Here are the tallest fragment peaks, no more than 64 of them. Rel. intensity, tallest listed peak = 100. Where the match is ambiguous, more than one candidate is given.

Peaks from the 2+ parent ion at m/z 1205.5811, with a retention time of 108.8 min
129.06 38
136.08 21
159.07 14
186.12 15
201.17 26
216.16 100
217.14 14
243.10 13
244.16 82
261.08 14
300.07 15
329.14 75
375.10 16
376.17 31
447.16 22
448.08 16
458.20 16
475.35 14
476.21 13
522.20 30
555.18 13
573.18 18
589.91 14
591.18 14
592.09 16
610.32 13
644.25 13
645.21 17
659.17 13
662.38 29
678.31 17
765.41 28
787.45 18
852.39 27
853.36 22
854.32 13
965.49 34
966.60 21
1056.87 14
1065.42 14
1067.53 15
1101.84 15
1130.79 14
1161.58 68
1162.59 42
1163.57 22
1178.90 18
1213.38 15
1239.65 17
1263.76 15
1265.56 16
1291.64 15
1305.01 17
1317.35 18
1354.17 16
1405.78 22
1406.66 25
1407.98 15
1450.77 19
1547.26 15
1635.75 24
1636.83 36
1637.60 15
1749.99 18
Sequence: SQLFDALDDDEPVLSSGVFMPK
Probability: 0.99
Mods: none | Monoisotopic mass: 2409.1410 Da | Share of listed intensity explained: 51% | Bond coverage: 15 of 21 | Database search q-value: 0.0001
Matched peaks: b2 at 216.16, y2 at 244.16, b3 at 329.14, y11 at 1161.58, y11 iso1 at 1162.59, y1-18 at 129.06, y9 at 965.49, y4 at 522.20, b6 at 662.38, y7 at 765.41, y8 at 852.39, y15 at 1635.75, y13 at 1405.78, y9 iso1 at 966.60, b5-18 at 573.18, y6 at 678.31, b6-17 at 645.21, y3 at 375.10, b4-18 at 458.20, b5 at 591.18, b6-18 at 644.25, b4 at 476.21

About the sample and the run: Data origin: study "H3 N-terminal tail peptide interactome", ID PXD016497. Sample organism: Xenopus laevis. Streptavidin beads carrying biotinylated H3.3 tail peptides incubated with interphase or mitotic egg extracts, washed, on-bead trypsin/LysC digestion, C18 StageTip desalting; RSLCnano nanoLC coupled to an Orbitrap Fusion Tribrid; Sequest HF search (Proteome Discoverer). Sample conditions: material: egg extract; extract: biotinylated H3.3 N-terminal tail peptide pull-down, streptavidin beads. Protein digestion was performed with trypsin. For these spectra the fragmentation method was HCD. MS2 resolution: low (0.5 m/z tolerance).